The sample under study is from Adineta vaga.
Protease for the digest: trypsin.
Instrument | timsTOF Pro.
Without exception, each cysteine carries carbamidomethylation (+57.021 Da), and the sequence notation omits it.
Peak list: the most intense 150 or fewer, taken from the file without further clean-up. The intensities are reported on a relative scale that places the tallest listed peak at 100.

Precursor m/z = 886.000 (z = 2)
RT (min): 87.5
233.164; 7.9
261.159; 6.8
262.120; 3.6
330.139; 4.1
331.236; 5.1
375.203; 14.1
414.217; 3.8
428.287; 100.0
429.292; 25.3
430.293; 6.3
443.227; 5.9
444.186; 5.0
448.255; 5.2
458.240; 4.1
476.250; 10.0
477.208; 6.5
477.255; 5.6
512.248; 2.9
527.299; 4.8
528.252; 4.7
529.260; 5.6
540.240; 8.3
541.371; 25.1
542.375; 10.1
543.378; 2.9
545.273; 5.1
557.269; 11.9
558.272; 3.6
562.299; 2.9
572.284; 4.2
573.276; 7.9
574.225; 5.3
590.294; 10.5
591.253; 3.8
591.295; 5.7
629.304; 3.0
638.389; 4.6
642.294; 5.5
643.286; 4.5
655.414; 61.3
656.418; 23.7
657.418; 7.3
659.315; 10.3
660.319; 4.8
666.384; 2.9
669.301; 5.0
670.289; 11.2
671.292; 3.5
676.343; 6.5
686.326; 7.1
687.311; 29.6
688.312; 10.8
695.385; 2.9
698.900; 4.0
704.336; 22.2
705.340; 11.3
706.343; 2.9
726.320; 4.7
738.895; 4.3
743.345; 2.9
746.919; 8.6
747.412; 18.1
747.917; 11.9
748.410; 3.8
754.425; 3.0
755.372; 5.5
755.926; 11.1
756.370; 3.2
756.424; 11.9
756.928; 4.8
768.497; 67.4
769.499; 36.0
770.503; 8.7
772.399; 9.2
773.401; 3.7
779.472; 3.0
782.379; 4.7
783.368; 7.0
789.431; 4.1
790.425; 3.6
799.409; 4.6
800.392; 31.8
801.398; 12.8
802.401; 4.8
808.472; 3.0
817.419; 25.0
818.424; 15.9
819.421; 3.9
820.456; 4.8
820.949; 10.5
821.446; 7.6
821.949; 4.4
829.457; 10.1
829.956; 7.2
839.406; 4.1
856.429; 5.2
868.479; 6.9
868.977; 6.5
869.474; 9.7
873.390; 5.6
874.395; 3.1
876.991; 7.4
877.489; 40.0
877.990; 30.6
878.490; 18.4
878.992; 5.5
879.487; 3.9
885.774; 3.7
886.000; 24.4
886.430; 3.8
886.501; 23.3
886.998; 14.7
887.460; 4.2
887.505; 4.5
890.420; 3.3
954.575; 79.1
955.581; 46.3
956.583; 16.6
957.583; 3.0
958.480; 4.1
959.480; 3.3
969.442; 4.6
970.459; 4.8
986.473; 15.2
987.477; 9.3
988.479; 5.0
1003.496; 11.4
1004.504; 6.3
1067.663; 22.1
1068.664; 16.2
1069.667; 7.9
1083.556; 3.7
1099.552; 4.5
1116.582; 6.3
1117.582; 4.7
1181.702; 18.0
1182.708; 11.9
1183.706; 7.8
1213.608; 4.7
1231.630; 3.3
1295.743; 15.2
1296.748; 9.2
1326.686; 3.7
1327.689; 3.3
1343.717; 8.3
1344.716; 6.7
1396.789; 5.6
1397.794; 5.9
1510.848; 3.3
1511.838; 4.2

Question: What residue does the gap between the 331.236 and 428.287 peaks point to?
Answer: The match is proline (P): gap 97.051, residue mass 97.053.

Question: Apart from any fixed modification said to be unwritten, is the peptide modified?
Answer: Nope.

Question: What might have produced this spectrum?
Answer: IFNTNNLWINLPAIK
How sure: 0.99
Alternatives: none

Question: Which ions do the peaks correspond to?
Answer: y3 331.236, y4 428.287, y5 541.371, y6 655.414, y7 768.497, y8 954.575, y9 1067.663, y10 1181.702, y11 1295.743, y12 1396.789, y12++ 698.900, y13 1510.848, y13++ 755.926, y14++ 829.457, b2 261.159, b3 375.203, b4 476.250, b5 590.294, b6 704.336, b7 817.419, b8 1003.496, b9 1116.582, b11 1343.717, y6-NH3 638.389, y13-H2O++ 746.919, y13-NH3++ 747.412, y14-H2O++ 820.456, y14-NH3++ 820.949, b4-H2O 458.240, b5-H2O 572.284, b6-H2O 686.326, b6-NH3 687.311, b7-H2O 799.409, b7-NH3 800.392, b8-NH3 986.473, b9-NH3 1099.552, b10-NH3 1213.608, b11-NH3 1326.686, a2 233.164, a4 448.255, a5 562.299, a6 676.343, a7 789.431, precursor-H2O++ 876.991, precursor-NH3++ 877.489, precursor++ 886.000, int. FN 262.120, int. NTN 330.139, int. NLW 414.217, int. TNNL 443.227, int. NTNN 444.186, int. FNTN 477.208, int. NLWI 527.299, y4 isotope 429.292, y4 2nd isotope 430.293, b4 isotope 477.255, y5 isotope 542.375, y5 2nd isotope 543.378, b5 isotope 591.295, y6 isotope 656.418, y6 2nd isotope 657.418, b6-NH3 isotope 688.312, b6 isotope 705.340, b6 2nd isotope 706.343, y13-NH3++ isotope 747.917, y13++ isotope 756.424, y13++ 2nd isotope 756.928, y7 isotope 769.499, y7 2nd isotope 770.503, b7-NH3 isotope 801.398, b7-NH3 2nd isotope 802.401, b7 isotope 818.424, b7 2nd isotope 819.421, y14-NH3++ isotope 821.446, y14-NH3++ 2nd isotope 821.949, y14++ isotope 829.956, precursor-NH3++ isotope 877.990, precursor-NH3++ 2nd isotope 878.490, precursor-NH3++ 3rd isotope 878.992, precursor++ isotope 886.501, precursor++ 2nd isotope 886.998, precursor++ 3rd isotope 887.505, y8 isotope 955.581, y8 2nd isotope 956.583, y8 3rd isotope 957.583, b8-NH3 isotope 987.477, b8-NH3 2nd isotope 988.479, b8 isotope 1004.504, y9 isotope 1068.664, y9 2nd isotope 1069.667, b9 isotope 1117.582, y10 isotope 1182.708, y10 2nd isotope 1183.706, y11 isotope 1296.748, b11-NH3 isotope 1327.689, b11 isotope 1344.716, y12 isotope 1397.794, y13 isotope 1511.838

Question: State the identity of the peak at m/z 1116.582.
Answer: Identity of m/z 1116.582: b9 - the first 9 residues (IFNTNNLWI), charge 1+.

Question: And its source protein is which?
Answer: UTP--glucose-1-phosphate uridylyltransferase (EDS130_LOCUS694, A0A814KU33, Adineta ricciae), residues 331 to 345; number of other genes with the same peptide: 1.